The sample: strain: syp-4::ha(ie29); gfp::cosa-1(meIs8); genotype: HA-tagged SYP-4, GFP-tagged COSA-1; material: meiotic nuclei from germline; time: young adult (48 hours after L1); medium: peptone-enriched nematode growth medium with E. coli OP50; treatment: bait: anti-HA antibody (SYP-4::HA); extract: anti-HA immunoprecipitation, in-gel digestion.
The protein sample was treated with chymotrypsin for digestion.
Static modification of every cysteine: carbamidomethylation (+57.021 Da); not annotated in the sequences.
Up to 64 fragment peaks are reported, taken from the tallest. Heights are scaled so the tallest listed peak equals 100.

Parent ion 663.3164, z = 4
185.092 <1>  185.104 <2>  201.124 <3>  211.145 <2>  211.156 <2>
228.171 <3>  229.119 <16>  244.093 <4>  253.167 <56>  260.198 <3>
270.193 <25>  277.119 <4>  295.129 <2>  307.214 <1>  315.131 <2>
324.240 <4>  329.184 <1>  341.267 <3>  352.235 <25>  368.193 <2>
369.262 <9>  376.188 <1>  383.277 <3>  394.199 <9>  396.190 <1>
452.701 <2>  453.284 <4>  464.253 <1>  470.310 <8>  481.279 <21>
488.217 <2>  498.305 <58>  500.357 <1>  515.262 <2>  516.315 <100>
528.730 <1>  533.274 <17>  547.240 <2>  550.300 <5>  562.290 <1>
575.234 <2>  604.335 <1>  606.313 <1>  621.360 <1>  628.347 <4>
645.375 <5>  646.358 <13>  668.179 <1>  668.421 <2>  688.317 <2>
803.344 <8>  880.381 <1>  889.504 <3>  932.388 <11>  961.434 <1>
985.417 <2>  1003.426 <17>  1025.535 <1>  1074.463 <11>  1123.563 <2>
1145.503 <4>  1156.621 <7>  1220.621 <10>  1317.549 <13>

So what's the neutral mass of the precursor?
Result 2649.236 Da; calc: (m/z − 1.00728) × 4.

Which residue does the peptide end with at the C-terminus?
Leucine or isoleucine [L/I].

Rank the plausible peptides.
- GDQHHLDEAAAGDIPSM[Oxidation]SADDLKKL (confidence 99%)

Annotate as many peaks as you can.
y2	260.198
b10-H2O(2+)	528.730
a5	547.240
y10(2+)	562.290
b5	575.234
b6	688.317
b7	803.344
y8	889.504
b8	932.388
b9-H2O	985.417
b9	1003.426
b10	1074.463
y10	1123.563
b11	1145.503
y11-CH4SO	1156.621
y11	1220.621
b13	1317.549

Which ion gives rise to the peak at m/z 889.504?
What appears at m/z 889.504 is y8, namely the last 8 residues (SADDLKKL), charge 1+.